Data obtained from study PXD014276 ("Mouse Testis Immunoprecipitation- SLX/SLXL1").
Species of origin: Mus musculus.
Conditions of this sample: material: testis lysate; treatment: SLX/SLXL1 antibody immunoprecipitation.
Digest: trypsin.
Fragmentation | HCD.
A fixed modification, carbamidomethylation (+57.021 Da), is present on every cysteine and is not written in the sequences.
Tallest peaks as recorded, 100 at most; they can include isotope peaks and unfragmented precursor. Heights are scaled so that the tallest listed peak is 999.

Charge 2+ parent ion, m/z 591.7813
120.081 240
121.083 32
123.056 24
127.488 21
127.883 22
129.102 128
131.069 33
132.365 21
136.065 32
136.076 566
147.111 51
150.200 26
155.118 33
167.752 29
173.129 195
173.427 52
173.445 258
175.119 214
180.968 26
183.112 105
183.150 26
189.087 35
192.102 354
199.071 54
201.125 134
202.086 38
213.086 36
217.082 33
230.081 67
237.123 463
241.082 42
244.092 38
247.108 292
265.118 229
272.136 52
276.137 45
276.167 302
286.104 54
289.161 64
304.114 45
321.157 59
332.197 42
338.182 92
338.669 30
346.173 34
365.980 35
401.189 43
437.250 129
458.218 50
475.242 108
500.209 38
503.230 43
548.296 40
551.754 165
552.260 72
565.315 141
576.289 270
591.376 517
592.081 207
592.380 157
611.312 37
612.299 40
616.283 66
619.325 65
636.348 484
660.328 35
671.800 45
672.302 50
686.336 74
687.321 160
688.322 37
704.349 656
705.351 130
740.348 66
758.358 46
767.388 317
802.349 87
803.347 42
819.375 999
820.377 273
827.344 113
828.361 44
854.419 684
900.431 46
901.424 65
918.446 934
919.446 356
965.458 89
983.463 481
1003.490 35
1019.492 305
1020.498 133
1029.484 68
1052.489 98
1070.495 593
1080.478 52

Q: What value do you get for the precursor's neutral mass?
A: 1181.548 Da; that is (m/z − 1.00728) times 2.

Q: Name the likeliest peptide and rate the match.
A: YTVDQTWNR (confident)

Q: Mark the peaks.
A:
Imm-Y	136.076
y1	175.119
a2	237.123
internal DQ	244.092
b2-H2O	247.108
b2	265.118
y2-NH3	272.136
y2	289.161
b3-H2O	346.173
y6-H2O^2+	401.189
y3-NH3	458.218
y3	475.242
y4	576.289
y5-H2O	686.336
y5-NH3	687.321
y5-NH3 iso1	688.322
y5	704.349
y5 iso1	705.351
y6-NH3	802.349
y6-NH3 iso1	803.347
y6	819.375
y6 iso1	820.377
y7-H2O	900.431
y7-NH3	901.424
y7	918.446
y7 iso1	919.446
y8	1019.492
y8 iso1	1020.498
Likely also present: LSESMAQVYR, charge 2, m/z 592.29; its peaks: b2 201.125, y2 338.182, y3 437.250, y5 636.348, y6 767.388, y7 854.419, y8 983.463, y9 1070.495